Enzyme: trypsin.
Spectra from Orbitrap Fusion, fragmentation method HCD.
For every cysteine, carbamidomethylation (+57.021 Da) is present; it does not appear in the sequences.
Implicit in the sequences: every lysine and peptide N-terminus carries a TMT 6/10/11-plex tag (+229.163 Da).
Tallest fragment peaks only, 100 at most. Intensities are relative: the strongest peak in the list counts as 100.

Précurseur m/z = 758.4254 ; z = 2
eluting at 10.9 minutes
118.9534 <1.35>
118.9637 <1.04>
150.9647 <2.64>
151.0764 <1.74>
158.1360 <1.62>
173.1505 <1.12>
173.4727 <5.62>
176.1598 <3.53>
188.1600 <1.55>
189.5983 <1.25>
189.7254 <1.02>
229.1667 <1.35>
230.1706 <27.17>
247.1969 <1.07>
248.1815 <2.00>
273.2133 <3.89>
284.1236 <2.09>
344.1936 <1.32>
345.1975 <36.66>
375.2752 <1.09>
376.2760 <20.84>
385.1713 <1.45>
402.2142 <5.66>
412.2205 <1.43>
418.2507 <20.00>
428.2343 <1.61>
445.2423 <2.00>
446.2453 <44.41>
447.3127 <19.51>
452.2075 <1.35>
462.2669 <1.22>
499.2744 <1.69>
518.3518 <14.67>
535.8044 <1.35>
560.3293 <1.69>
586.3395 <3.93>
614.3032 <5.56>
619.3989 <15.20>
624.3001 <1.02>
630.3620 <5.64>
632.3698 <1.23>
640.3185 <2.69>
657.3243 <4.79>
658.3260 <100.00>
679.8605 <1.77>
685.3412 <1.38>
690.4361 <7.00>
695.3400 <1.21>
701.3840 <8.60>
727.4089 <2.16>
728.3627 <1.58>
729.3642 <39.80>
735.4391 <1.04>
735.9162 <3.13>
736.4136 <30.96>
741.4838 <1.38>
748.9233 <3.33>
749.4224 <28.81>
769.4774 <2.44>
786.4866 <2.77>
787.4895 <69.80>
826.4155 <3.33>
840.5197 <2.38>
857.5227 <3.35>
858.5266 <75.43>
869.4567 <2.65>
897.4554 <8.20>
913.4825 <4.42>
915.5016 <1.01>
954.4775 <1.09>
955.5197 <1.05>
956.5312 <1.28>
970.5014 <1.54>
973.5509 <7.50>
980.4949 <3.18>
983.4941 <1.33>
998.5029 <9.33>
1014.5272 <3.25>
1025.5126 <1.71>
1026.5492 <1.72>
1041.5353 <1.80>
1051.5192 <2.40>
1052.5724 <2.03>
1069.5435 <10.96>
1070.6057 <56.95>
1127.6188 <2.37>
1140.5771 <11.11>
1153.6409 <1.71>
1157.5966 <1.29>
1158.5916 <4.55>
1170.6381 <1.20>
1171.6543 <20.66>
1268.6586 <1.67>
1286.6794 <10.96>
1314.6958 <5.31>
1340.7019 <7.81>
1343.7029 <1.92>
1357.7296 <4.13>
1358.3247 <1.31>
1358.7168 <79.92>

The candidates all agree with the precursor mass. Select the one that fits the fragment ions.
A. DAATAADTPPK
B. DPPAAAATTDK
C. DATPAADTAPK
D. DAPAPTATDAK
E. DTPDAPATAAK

Chosen: E (DTPDAPATAAK). b and y ions matched: 5 for A, 5 for B, 5 for C, 7 for D and 20 for E.

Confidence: 99%
Peak annotations:
y1 376.28
y2 447.31
y3 518.35
y4 619.40
y5 690.44
y6 787.49
y7 858.53
y8 973.55
y9 1070.61
y9²⁺ 535.80
y10 1171.65
b1 345.20
b2 446.25
b4 658.33
b5 729.36
b6 826.42
b7 897.46
b8 998.50
b9 1069.54
b10 1140.58
y6-H2O 769.48
y7-H2O 840.52
y8-NH3 956.53
y10-H2O 1153.64
b2-H2O 428.23
b4-H2O 640.32
b8-H2O 980.49
b9-H2O 1051.52
a2 418.25
a7 869.46
a8 970.50
parent-H2O²⁺ 749.42
int(PDA) 284.12
int(TPDA) 385.17
int(PATAA) 412.22
intact tag 230.17